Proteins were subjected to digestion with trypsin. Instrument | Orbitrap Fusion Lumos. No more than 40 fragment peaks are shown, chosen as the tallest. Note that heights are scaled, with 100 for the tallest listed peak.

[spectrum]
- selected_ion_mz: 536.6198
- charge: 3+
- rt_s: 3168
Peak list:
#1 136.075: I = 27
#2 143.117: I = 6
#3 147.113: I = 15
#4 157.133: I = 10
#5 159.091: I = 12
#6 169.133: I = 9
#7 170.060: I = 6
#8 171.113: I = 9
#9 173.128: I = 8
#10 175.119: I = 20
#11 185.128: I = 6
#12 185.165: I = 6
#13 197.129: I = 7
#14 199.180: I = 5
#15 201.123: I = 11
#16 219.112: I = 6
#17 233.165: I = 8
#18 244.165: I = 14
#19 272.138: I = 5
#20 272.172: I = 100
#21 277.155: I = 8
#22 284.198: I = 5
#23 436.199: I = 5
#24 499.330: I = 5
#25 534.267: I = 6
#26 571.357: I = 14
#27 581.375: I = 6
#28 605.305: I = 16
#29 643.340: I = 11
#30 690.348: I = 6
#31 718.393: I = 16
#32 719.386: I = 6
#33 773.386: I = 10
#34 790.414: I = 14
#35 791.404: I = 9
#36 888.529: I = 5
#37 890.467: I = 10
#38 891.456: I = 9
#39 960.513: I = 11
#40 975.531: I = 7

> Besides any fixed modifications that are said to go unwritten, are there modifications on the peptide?
No.

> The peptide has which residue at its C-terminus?
R = arginine.

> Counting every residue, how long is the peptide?
It has 14 residues.

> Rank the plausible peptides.
GLKDEFTVIAFDPR - 0.99

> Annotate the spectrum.
y2 at 272.17; y1 at 175.12; y6 at 718.39; y5 at 605.31; int TV at 201.12; int IA-CO at 157.13; b7-H2O at 773.39; b8 at 890.47; b7 at 791.40; b2 at 171.11; int TV-CO at 173.13; a2 at 143.12; y4 at 534.27; int AF at 219.11; int IA at 185.13; b6 at 690.35; int VIA at 284.20; b5++ at 272.14